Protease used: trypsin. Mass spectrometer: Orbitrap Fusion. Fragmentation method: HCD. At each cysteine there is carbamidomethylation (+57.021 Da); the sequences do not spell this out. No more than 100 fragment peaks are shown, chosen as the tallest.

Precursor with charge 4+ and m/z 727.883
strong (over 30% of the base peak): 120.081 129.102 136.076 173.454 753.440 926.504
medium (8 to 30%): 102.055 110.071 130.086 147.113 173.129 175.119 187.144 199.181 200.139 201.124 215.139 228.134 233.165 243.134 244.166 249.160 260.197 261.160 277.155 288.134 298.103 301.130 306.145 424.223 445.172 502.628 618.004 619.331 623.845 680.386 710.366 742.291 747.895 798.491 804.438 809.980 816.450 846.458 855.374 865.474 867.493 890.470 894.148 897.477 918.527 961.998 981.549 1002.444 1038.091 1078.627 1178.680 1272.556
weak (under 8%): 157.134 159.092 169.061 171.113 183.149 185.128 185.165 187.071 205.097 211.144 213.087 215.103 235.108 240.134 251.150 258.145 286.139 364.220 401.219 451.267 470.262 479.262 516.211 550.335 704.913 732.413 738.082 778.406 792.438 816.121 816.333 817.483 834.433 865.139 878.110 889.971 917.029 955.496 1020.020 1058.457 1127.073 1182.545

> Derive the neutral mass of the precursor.
Neutral mass: 2907.503 Da; formula: (m/z − 1.00728) × 4.

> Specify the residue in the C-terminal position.
K (lysine).

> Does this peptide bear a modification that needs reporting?
No modification to report.

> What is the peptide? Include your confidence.
EGEFAYHIEVDLPGIKKEDIHIDLK (confident)

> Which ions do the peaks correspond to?
y1 147.11
y2 260.20
y11^3 451.27
y12^2 704.91
y13^2 753.44
y13^3 502.63
y14^2 809.98
y15^2 867.49
y16^2 917.03
y17^2 981.55
y18^2 1038.09
y19^3 738.08
y20^3 792.44
y21^3 816.12
y22^3 865.14
b2 187.07
y1-H2O 129.10
y1-NH3 130.09
b2-H2O 169.06
b3-H2O 298.10
b4-H2O 445.17
b5-H2O 516.21
b7-H2O 816.33
b9-H2O 1058.46
b11-H2O 1272.56
b17-NH3^2 955.50
a1 102.06
internal HIEV 479.26
imm(H) 110.07
imm(F) 120.08
imm(Y) 136.08
y21^3 iso1 816.45
y22^3 iso1 865.47

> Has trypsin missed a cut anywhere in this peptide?
2, namely after K16 and K17.